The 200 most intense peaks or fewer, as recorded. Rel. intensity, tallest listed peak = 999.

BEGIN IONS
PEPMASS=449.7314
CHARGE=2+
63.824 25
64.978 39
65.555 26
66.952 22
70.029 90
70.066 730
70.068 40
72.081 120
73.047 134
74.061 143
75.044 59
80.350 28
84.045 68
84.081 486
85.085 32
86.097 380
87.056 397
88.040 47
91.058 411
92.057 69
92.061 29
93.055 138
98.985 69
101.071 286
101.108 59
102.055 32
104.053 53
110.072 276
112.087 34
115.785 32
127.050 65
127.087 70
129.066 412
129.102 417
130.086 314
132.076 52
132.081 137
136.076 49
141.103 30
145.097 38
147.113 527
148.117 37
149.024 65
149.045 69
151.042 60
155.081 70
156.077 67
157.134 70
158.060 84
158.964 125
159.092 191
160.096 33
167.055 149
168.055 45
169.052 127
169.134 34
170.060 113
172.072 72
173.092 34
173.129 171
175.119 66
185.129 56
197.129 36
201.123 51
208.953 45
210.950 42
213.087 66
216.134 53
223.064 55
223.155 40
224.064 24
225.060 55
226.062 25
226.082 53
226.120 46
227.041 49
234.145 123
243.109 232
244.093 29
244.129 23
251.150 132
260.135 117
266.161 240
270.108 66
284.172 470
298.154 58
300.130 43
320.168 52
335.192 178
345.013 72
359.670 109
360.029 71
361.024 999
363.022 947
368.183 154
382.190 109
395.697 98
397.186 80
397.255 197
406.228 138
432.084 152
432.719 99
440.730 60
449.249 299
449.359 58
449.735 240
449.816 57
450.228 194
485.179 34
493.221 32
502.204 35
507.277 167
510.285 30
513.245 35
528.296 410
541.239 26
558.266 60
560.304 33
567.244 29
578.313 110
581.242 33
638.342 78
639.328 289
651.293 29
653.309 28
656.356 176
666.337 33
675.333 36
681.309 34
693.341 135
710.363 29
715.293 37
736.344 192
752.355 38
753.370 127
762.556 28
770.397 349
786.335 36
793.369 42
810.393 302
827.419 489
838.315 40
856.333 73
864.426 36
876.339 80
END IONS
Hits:
1. AGNQMLHK (99%)
PTMs: none | Elemental formula: C37H63N13O11S | Precursor error: -0.9 ppm | Backbone bonds with an ion: 7 of 7 | Protein's organism: Nitrososphaera viennensis | Measured neutral mass: 897.448 Da | Termini: one end was not made by the enzyme
Matched peaks: y1 at 147.11, y2 at 284.17, y3 at 397.26, y4 at 528.30, y5 at 656.36, y6 at 770.40, y7 at 827.42, b2 at 129.07, b3 at 243.11, b5 at 502.20, b7 at 752.36, y1-H2O at 129.10, y1-NH3 at 130.09, y2-H2O at 266.16, y4-H2O at 510.29, y5-NH3 at 639.33, y5-NH3++ at 320.17, y6-NH3 at 753.37, y7-NH3 at 810.39, b3-NH3 at 226.08, b5-NH3 at 485.18, a2 at 101.07, precursor-H2O++ at 440.73, precursor++ at 449.74, internal GNQ at 300.13, internal MLH at 382.19, imm Q-NH3 at 84.05, imm K-NH3 at 84.08, imm L/I at 86.10, imm N at 87.06, imm K at 101.11, imm M at 104.05, imm H at 110.07, imm K-NH3 iso1 at 85.09, y1 iso1 at 148.12

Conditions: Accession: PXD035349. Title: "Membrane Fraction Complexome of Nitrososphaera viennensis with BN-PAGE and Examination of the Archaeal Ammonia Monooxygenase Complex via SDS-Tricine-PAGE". Source organism: Nitrososphaera viennensis EN76. Sample conditions: strain: EN76; material: membrane fraction; medium: freshwater medium with ammonium chloride and pyruvate; setting: continuous bioreactor culture; extract: n-dodecyl-beta-D-maltoside solubilised membrane proteins, gel bands. The sample was digested using trypsin. Recorded on Q Exactive HF. Multiply charged fragments may be listed at their singly charged m/z, since the data were charge-deconvoluted.